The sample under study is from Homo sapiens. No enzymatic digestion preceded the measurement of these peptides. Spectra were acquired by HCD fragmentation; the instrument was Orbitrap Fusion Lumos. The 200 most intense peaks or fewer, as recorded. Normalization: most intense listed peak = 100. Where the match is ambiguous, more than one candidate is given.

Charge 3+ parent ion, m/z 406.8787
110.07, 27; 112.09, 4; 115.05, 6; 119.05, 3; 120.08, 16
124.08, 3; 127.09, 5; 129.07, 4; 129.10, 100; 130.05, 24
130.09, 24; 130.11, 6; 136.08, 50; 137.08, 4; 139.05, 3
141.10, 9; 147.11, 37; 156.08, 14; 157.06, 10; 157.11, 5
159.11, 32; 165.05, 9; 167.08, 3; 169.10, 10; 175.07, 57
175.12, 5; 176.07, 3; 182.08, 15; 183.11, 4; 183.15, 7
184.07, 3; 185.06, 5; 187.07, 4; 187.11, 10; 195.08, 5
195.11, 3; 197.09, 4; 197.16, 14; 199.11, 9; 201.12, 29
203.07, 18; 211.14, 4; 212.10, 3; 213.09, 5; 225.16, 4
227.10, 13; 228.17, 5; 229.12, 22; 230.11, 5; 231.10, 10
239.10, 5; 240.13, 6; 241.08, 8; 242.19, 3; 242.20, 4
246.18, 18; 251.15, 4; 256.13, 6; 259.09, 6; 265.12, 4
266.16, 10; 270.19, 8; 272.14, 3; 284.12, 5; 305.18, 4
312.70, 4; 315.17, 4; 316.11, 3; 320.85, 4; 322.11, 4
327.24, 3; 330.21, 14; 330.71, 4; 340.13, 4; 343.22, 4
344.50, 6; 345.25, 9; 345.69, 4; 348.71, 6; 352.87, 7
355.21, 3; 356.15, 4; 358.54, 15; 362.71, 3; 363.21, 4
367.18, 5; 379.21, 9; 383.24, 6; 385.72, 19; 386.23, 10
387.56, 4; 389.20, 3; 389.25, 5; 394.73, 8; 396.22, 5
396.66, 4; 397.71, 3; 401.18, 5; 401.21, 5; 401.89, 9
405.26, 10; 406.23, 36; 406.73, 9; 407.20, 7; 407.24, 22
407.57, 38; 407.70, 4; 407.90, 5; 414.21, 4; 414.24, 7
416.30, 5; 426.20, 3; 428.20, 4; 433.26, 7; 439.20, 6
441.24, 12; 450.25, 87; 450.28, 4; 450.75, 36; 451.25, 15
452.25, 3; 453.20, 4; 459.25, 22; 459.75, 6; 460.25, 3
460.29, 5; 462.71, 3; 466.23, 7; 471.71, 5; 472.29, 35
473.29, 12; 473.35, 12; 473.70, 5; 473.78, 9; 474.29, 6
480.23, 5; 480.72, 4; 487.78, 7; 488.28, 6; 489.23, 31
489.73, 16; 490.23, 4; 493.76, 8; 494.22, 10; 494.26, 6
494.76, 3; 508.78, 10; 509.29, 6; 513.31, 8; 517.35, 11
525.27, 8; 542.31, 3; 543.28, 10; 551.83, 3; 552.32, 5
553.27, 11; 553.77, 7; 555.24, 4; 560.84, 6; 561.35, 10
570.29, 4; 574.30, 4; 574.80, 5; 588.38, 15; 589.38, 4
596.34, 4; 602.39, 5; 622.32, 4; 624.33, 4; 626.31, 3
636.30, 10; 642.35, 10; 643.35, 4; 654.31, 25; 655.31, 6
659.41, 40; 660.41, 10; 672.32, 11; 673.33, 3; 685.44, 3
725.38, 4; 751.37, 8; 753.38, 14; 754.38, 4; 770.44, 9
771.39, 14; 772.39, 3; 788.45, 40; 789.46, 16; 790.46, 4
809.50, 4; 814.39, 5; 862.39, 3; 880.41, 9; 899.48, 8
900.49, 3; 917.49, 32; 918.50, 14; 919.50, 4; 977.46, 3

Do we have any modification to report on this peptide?
No modifications to list.

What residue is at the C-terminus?
The residue is lysine (K).

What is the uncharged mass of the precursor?
Neutral mass = 3 × (m/z − 1.00728) = 1217.614 Da.

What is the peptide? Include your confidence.
DSVEEGEKVVK
Certainty: very high, 99%

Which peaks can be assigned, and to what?
129.10 [y1-H2O]; 130.09 [y1-NH3]; 130.11 [y1-H2O+i]; 147.11 [y1]; 175.07 [a2]; 176.07 [a2+i]; 185.06 [b2-H2O]; 203.07 [b2]; 228.17 [y2-H2O]; 246.18 [y2]; 284.12 [b3-H2O]; 315.17 [internal-GEK]; 316.11 [internal-EEG]; 327.24 [y3-H2O]; 330.21 [y6²⁺]; 330.71 [y6²⁺+i]; 345.25 [y3]; 385.72 [y7-H2O²⁺]; 386.23 [y7-H2O²⁺+i]; 394.73 [y7²⁺]; 450.25 [y8-H2O²⁺]; 450.75 [y8-H2O²⁺+i]; 451.25 [y8-H2O²⁺+2i]; 459.25 [y8²⁺]; 459.75 [y8²⁺+i]; 460.25 [y8²⁺+2i]; 473.35 [y4]; 508.78 [y9²⁺]; 509.29 [y9²⁺+i]; 602.39 [y5]; 659.41 [y6]; 660.41 [y6+i]; 770.44 [y7-H2O]; 788.45 [y7]; 789.46 [y7+i]; 790.46 [y7+2i]; 899.48 [y8-H2O]; 900.49 [y8-H2O+i]; 917.49 [y8]; 918.50 [y8+i]; 919.50 [y8+2i]

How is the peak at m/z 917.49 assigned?
Peak m/z 917.49 -> y8: the last 8 residues (EEGEKVVK), charge 1+.